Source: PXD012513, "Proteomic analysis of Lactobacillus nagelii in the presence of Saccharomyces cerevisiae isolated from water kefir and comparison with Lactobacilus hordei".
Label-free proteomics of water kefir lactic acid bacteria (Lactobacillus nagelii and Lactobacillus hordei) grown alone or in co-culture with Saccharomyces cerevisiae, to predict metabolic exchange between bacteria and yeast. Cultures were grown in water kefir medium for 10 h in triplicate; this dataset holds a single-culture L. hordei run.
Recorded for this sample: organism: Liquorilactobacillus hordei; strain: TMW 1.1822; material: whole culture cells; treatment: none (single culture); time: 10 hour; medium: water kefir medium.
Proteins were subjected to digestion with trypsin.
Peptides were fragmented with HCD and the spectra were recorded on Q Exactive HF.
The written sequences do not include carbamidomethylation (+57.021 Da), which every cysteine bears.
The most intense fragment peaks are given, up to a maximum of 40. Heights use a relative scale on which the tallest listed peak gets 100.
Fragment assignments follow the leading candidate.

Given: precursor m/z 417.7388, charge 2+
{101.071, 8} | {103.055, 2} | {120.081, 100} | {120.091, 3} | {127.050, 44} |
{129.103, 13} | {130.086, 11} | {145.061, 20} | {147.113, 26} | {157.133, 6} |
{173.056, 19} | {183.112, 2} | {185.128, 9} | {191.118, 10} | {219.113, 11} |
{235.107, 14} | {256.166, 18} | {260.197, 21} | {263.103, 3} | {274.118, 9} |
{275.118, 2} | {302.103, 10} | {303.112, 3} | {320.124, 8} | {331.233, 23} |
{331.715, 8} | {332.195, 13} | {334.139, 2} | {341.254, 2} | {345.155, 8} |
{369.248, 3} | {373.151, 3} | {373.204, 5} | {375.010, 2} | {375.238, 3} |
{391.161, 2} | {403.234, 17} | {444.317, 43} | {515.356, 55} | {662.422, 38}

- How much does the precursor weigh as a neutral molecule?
  First m/z − 1.00728, then × 2: 833.463 Da.

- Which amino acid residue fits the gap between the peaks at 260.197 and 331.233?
  The step is 71.036; alanine (A) has residue mass 71.037 and matches it.

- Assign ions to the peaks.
  y1 +K 147.113, y2 +I 260.197, y3 +A 331.233, y4 +L 444.317, y5 +A 515.356, y6 +F 662.422, y6^2+ 331.715, b2 +GD 173.056, b3 +F 320.124, b4 +A 391.161, y1-H2O 129.103, y1-NH3 130.086, b4-H2O 373.151, a2 145.061, int. AL-CO 157.133, int. AL 185.128, int. FA-CO 191.118, int. FA 219.113, int. DF-CO 235.107, int. ALA 256.166, int. DF 263.103, int. FAL 332.195, int. DFA 334.139, int. ALAI 369.248, int. FALA 403.234, immonium F 120.081

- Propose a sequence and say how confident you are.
  1. GDFALAIK (prob. 99%)

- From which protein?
  Fructokinase (BSQ49_00760, A0A3S6QMN7, Liquorilactobacillus hordei), residues 280 to 287.

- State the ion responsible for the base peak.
  That peak, m/z 120.081, is immonium F: the immonium ion of phenylalanine.

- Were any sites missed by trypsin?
  No.